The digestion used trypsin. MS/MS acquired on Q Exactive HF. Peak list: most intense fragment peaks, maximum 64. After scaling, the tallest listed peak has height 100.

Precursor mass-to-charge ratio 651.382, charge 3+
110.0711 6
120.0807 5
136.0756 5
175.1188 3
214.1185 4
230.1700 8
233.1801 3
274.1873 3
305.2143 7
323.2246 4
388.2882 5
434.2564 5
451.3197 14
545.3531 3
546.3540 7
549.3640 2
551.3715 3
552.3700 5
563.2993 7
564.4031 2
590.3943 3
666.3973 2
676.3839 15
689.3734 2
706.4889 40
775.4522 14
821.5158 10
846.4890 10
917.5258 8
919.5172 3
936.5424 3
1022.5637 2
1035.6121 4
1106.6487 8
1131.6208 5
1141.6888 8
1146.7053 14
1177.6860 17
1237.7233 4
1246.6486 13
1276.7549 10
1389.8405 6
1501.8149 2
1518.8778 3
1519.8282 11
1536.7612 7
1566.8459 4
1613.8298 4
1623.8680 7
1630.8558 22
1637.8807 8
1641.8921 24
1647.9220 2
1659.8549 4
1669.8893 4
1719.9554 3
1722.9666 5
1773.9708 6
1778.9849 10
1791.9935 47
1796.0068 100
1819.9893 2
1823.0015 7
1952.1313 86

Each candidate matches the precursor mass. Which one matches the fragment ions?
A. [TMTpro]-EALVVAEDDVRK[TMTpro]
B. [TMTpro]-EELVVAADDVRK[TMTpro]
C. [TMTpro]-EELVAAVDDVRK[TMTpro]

C, that is, [TMTpro]-EELVAAVDDVRK[TMTpro].

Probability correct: 99%
Explained peaks:
p 1952.1313
y3 706.4889
y8 1177.6860
b3 676.3839
y1 451.3197
b4 775.4522
b9 1246.6486
b5 846.4890
y4 821.5158
y9 1276.7549
y7 1106.6487
b6 917.5258
b2 563.2993
intact tag 305.2143
y10 1389.8405
b8 1131.6208
b1 434.2564
y6 1035.6121
y5-NH3 919.5172
y5 936.5424
y2-NH3 590.3943
y11 1518.8778
b11 1501.8149